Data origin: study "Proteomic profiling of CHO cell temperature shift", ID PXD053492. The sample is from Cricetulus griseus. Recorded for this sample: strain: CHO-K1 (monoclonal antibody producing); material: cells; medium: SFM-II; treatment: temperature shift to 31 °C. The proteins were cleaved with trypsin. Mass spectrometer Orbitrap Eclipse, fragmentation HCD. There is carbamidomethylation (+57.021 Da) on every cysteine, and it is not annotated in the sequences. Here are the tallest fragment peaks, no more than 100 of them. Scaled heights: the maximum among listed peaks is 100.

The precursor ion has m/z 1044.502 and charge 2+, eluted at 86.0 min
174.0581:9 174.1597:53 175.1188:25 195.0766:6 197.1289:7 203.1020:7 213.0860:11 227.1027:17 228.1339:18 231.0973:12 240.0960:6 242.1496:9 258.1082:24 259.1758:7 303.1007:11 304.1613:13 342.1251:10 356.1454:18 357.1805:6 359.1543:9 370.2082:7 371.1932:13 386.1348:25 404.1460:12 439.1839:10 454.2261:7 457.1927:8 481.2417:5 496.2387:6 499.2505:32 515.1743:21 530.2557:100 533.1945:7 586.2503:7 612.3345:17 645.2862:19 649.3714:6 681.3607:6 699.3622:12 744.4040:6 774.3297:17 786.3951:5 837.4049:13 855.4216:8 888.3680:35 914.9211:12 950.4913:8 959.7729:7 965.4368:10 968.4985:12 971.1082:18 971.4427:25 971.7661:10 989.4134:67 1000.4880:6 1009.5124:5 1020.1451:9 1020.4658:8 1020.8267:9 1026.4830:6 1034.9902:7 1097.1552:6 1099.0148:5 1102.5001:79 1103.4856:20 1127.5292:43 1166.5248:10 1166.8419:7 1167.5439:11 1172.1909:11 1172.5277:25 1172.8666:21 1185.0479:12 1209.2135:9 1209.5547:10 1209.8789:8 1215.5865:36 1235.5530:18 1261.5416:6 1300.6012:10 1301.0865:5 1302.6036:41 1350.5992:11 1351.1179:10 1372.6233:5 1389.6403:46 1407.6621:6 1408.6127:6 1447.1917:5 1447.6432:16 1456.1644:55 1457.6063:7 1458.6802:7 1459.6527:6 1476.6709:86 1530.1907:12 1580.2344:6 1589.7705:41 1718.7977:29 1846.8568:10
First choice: AAVQELSSSILTNEDPEER
Certainty: 0.99
Monoisotopic mass: 2087.0019 Da | Order not fixed by the main ion series: A1-V3, P16-E17
Assignments:
y4 530.26
y13 1476.67
y9 1102.50
y8 989.41
y12 1389.64
y11 1302.60
y14 1589.77
y10 1215.59
y7 888.37
b5 499.25
y15 1718.80
y1 175.12
int(QE) 258.11
y5 645.29
int(PEE) 356.15
int(VQ) 228.13
b6 612.33
int(PE) 227.10
y6 774.33
y2 304.16
int(QEL) 371.19
b7 699.36
b10-H2O 968.50
y16-H2O^2+ 914.92
int(DP) 213.09
y16 1846.86
b3 242.15
b9-H2O 855.42
b4 370.21
y13-H2O 1458.68
y13-NH3 1459.65
int(QE-H2O) 240.10
y18-NH3^2+ 1000.49
b7-H2O 681.36
y12-NH3 1372.62
b8 786.40
b5-H2O 481.24